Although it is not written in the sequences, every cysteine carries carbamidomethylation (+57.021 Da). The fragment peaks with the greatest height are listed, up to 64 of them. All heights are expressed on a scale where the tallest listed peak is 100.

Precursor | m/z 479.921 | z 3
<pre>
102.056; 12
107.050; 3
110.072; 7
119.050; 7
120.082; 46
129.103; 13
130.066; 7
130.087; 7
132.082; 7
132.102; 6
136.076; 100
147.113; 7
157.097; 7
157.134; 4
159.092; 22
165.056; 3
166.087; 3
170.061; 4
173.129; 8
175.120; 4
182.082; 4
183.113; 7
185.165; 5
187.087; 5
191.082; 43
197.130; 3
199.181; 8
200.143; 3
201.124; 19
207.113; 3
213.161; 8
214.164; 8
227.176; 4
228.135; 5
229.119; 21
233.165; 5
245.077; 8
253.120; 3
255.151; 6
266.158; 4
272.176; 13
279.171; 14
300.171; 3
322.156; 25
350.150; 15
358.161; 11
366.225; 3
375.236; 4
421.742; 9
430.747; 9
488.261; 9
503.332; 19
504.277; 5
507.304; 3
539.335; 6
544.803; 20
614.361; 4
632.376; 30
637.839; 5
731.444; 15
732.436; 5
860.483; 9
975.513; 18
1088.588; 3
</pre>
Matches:
1. YWLDEVESLRK 99%
Chemical formula: C66H100N16O20
Theoretical neutral mass: 1436.7300 Da
Explained intensity: 63%
Backbone bonds with an ion: 8 of 10
Protein match: phosphoenolpyruvate carboxykinase (GTP) (NEMVEDRAFT_v1g166171, A7S417)
Residues: 588-598
Organism: Nematostella vectensis
Precursor neutral mass: 1436.741 Da
Specificity: one end was not made by the enzyme
Order not shown by the fragments: S8-R10
Explained peaks:
- 136.076: Imm-Y
- 632.376: y(5)
- 322.156: a(2)
- 159.092: Imm-W
- 229.119: internal LD
- 544.803: y(9)^2
- 201.124: internal SL
- 503.332: y(4)
- 975.513: y(8)
- 350.150: b(2)
- 731.444: y(6)
- 272.176: internal WL-CO
- 129.103: y(1)-H2O
- 102.056: Imm-E
- 358.161: internal LDE
- 430.747: y(7)^2
- 421.742: y(7)-H2O^2
- 860.483: y(7)
- 488.261: y(8)^2
- 173.129: internal SL-CO
- 245.077: internal DE
- 130.087: y(1)-NH3
- 147.113: y(1)
- 183.113: internal SL-H2O
- 637.839: y(10)^2
- 614.361: y(5)-H2O
- 300.171: internal WL
- 1088.588: y(9)
- 366.225: y(6)^2

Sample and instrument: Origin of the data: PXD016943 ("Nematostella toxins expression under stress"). organism=Nematostella vectensis. Sample conditions: material: whole polyps (3 females pooled); strain: North Carolina population; treatment: control (20 °C, normal conditions). The protease used was trypsin. Mass spectrometer Q Exactive, fragmentation HCD.